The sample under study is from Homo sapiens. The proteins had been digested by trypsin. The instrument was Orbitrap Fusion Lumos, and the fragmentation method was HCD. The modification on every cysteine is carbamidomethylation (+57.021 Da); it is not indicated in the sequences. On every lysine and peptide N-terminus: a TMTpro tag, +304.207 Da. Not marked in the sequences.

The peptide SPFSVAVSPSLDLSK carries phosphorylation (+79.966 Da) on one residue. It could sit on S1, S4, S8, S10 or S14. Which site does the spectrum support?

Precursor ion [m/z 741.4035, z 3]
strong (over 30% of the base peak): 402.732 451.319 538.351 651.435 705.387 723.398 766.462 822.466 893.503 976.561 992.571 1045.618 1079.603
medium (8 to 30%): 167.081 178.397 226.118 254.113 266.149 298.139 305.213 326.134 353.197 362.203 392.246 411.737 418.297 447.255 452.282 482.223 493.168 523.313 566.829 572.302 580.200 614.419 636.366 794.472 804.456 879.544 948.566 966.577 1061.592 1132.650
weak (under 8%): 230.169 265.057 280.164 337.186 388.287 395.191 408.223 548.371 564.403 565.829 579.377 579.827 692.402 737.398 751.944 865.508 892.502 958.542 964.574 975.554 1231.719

ion(s): y7^2 at 572.302 and b8 at 1079.603 | fits: S10 | does not fit: S8. S10 accounts for y2 at 538.351, y3 at 651.435 and y4 at 766.462, which S14 cannot do. Placement on S10 fits b5 at 822.466, b6 at 893.503 and b7 at 992.571; placement on S4 does not. The location is S10: SPFSVAVSPS[+79.9663]LDLSK.

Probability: 0.99
Peaks accounted for: 265.06 is int PS[+79.9663] | 305.21 is intact tag | 392.25 is b1 | 451.32 is y1 | 493.17 is int PS[+79.9663]LD | 523.31 is y7-98^2 | 538.35 is y2 | 566.83 is y8-98^2 | 572.30 is y7^2 | 636.37 is b3 | 651.44 is y3 | 705.39 is b4-18 | 723.40 is b4 | 766.46 is y4 | 794.47 is a5 | 804.46 is b5-18 | 822.47 is b5 | 865.51 is a6 | 879.54 is y5 | 893.50 is b6 | 948.57 is y6-98 | 964.57 is a7 | 992.57 is b7 | 1045.62 is y7-98 | 1061.59 is b8-18 | 1079.60 is b8 | 1132.65 is y8-98 | 1231.72 is y9-98